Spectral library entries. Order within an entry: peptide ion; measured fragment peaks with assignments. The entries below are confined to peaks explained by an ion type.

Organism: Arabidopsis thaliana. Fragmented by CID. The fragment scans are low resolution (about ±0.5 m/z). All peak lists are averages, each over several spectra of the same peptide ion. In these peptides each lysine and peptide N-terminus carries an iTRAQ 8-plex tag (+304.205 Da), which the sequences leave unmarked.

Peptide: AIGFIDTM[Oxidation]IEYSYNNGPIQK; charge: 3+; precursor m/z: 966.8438
• MZ = 451.5 | relInt = 53 | ann = y1
• MZ = 579.3 | relInt = 45 | ann = y2
• MZ = 693.5 | relInt = 18 | ann = b4
• MZ = 706.6 | relInt = 30 | ann = b10++
• MZ = 787.9 | relInt = 19 | ann = b11++
• MZ = 789.6 | relInt = 40 | ann = y4
• MZ = 790.7 | relInt = 19 | ann = y4 isotope
• MZ = 806.7 | relInt = 28 | ann = b5
• MZ = 846.6 | relInt = 54 | ann = y5
• MZ = 847.6 | relInt = 21 | ann = y5 isotope
• MZ = 904.2 | relInt = 19 | ann = b13-H2O++
• MZ = 921.6 | relInt = 17 | ann = b6
• MZ = 1027.0 | relInt = 31 | ann = b15++
• MZ = 1055.9 | relInt = 100 | ann = b16++
• MZ = 1074.8 | relInt = 25 | ann = y7
• MZ = 1151.8 | relInt = 18 | ann = b18-H2O++ or b8-H2O
• MZ = 1160.9 | relInt = 46 | ann = b18++
• MZ = 1282.6 | relInt = 28 | ann = b9
• MZ = 1574.8 | relInt = 27 | ann = b11
• MZ = 1576.0 | relInt = 26 | ann = b11 isotope
How sure: confident